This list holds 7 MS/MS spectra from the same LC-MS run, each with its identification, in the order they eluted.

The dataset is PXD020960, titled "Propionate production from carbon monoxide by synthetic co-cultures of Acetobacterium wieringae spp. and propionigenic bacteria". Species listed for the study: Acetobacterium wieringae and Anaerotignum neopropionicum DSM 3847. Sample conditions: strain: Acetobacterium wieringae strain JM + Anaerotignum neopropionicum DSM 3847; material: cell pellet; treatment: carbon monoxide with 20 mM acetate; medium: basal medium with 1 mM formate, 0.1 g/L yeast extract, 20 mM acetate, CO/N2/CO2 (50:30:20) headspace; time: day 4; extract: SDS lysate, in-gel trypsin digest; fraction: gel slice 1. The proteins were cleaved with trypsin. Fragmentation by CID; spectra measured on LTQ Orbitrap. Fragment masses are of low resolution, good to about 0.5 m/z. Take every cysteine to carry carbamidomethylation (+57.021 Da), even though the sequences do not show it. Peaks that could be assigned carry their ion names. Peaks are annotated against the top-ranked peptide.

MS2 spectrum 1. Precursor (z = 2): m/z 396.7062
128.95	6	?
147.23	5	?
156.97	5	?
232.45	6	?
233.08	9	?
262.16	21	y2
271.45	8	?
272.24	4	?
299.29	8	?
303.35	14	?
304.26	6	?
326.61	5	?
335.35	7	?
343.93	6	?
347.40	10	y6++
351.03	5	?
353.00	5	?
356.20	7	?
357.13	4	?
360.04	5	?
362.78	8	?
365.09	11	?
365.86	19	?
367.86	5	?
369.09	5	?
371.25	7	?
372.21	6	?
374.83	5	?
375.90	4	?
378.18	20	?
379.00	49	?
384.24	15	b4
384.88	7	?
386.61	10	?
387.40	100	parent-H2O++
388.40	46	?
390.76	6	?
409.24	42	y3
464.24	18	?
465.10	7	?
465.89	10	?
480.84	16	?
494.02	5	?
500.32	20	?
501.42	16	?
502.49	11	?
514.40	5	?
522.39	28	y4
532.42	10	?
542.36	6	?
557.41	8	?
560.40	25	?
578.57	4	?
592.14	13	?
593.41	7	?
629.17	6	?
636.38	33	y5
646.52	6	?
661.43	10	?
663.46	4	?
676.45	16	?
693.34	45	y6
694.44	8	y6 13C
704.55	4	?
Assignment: VGNLM[Oxidation]SR
Reliability: confident, 99%
Next best: n/a
Calculated monoisotopic mass: 791.3960 Da
Error: +2.4 ppm
Order taken from the database: S6-R7

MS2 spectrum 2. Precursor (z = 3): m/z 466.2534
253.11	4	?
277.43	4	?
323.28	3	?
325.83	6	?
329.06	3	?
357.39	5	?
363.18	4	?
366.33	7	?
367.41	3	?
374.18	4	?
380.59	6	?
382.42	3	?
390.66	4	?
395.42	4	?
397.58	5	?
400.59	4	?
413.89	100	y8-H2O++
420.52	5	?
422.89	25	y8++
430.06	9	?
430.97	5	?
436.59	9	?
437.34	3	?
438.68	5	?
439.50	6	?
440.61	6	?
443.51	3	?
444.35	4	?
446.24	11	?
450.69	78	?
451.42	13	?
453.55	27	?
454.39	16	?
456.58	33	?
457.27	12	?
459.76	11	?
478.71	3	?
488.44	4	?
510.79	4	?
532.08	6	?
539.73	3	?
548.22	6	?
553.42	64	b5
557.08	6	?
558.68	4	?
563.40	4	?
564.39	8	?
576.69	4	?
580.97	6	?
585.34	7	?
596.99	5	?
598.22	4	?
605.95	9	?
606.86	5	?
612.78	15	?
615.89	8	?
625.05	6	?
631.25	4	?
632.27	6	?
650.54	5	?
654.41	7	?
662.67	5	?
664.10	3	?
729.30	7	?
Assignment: LRPGEPPTVESSK
Reliability: probable, 95%
Next best: n/a
Calculated monoisotopic mass: 1395.7358 Da
Error: +1.8 ppm
Order taken from the database: L1-E5, P6-K13

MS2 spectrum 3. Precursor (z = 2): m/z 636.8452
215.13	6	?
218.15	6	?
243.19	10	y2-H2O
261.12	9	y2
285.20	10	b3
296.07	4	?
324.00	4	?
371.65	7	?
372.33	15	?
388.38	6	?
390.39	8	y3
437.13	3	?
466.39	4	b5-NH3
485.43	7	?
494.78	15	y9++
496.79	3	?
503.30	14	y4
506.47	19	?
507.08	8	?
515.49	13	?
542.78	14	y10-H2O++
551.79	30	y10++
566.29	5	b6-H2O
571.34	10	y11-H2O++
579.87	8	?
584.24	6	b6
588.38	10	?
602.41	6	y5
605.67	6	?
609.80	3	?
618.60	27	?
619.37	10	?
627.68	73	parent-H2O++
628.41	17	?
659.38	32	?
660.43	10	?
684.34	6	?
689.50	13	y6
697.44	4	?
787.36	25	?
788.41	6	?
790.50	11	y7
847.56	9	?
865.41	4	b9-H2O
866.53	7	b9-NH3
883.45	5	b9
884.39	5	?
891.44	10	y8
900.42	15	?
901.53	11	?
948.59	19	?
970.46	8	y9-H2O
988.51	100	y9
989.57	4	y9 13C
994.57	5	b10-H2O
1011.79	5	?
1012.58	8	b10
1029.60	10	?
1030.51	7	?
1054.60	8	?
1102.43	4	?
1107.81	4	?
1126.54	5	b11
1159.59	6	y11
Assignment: LGNPTTSVLENK
Reliability: confident, 99%
Next best: n/a
Calculated monoisotopic mass: 1271.6721 Da
Error: +2.9 ppm
Order taken from the database: none

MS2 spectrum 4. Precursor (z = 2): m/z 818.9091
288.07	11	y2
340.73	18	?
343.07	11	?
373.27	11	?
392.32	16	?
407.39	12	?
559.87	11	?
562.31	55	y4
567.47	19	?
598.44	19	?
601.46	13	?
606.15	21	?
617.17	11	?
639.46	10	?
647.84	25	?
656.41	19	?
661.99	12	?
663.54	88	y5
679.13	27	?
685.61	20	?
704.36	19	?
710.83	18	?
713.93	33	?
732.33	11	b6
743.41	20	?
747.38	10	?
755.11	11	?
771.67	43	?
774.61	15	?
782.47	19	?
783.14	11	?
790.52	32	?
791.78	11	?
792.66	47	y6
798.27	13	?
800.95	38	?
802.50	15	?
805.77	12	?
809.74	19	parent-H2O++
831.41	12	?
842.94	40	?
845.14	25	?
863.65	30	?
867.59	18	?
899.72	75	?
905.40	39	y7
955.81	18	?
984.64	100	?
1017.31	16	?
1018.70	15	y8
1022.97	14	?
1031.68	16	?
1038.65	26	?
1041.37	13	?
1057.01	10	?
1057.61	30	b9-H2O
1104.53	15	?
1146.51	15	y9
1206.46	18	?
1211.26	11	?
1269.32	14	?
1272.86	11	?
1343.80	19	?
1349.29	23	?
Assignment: EVFDQLLETCNIR
Reliability: confident, 99%
Next best: n/a
Calculated monoisotopic mass: 1635.7927 Da
Error: +6.7 ppm
Order taken from the database: E1-D4, C10-N11, I12-R13

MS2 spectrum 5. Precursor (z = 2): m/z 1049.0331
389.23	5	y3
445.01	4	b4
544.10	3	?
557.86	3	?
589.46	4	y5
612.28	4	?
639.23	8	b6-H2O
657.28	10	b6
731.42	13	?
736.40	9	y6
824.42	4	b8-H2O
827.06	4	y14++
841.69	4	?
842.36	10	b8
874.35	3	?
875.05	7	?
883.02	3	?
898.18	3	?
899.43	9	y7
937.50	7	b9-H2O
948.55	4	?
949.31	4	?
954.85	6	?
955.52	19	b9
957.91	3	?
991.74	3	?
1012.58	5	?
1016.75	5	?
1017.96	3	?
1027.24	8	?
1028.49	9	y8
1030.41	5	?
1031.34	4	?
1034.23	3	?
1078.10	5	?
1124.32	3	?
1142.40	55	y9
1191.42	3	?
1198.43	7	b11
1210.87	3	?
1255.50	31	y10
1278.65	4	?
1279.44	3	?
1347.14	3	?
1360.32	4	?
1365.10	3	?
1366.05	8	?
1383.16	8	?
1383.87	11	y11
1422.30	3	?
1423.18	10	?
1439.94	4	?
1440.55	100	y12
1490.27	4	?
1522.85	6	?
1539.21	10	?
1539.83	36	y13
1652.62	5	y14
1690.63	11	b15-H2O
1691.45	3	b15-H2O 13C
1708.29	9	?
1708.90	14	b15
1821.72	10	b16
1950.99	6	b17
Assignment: LSDEIVGQINEYM[Oxidation]SILEK
Reliability: probable, 90%
Next best: n/a
Calculated monoisotopic mass: 2096.0347 Da
Error: +8.1 ppm
Order taken from the database: L1-E4, S14-I15

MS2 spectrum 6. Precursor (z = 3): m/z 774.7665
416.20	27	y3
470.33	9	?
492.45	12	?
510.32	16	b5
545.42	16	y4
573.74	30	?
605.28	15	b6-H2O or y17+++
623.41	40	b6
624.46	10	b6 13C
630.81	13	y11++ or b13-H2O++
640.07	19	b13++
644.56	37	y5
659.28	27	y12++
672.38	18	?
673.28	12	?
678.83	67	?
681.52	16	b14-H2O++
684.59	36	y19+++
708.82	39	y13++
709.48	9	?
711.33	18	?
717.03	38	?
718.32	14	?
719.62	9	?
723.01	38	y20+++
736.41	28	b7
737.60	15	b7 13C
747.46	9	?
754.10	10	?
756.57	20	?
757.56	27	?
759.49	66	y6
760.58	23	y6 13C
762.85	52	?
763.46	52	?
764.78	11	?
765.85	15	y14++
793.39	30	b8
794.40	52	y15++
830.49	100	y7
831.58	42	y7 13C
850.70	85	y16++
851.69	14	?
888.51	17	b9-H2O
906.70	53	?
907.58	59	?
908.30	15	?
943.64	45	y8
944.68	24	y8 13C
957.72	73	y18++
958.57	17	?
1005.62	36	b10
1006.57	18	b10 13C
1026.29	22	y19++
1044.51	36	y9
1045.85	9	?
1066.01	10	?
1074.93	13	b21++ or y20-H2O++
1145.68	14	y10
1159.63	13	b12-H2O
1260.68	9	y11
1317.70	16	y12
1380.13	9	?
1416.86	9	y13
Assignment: GVDHTILGIVGDTTLADVEKIR
Reliability: probable, 90%
Next best: n/a
Calculated monoisotopic mass: 2321.2591 Da
Error: +8.0 ppm
Order taken from the database: G1-V2, K20-R22

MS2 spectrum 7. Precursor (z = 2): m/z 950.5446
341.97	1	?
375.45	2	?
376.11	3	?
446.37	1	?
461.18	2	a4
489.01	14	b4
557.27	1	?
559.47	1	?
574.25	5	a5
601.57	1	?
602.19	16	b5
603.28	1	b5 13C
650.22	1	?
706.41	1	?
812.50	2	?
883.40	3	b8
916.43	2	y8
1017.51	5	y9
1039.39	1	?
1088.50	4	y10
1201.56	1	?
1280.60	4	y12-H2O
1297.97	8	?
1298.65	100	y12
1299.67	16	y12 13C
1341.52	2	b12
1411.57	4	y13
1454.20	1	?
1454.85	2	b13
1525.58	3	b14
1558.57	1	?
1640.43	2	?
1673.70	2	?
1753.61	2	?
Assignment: LIDFIPLATDELLADIK
Reliability: confident, 99%
Next best: n/a
Calculated monoisotopic mass: 1899.0605 Da
Error: +7.5 ppm
Order taken from the database: L1-F4, P6-L7, D10-L12, D15-K17